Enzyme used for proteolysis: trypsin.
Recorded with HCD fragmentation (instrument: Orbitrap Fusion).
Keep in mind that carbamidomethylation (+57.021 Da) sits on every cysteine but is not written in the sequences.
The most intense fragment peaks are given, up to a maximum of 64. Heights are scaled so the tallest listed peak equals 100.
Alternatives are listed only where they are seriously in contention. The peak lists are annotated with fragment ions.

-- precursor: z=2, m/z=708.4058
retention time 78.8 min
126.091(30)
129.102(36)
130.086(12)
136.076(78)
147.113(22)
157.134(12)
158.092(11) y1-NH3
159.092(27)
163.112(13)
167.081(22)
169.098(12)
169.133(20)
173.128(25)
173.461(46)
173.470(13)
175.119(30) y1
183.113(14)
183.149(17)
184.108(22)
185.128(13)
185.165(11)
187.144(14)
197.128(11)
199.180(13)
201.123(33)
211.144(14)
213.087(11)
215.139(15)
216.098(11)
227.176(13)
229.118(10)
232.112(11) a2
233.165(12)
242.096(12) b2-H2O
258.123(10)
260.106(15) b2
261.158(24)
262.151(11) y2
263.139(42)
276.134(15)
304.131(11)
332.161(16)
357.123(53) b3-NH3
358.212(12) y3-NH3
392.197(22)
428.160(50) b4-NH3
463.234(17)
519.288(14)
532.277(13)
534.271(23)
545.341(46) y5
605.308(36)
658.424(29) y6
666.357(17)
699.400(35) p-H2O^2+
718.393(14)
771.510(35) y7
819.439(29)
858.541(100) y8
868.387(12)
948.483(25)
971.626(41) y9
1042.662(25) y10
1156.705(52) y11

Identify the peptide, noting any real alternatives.
#1 QMNALSLLGLLSR (confidence 99%)

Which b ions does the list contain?
b2.

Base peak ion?
m/z 858.541 is due to y8, that is, the last 8 residues (SLLGLLSR), charge 1+.

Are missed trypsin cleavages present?
No missed sites.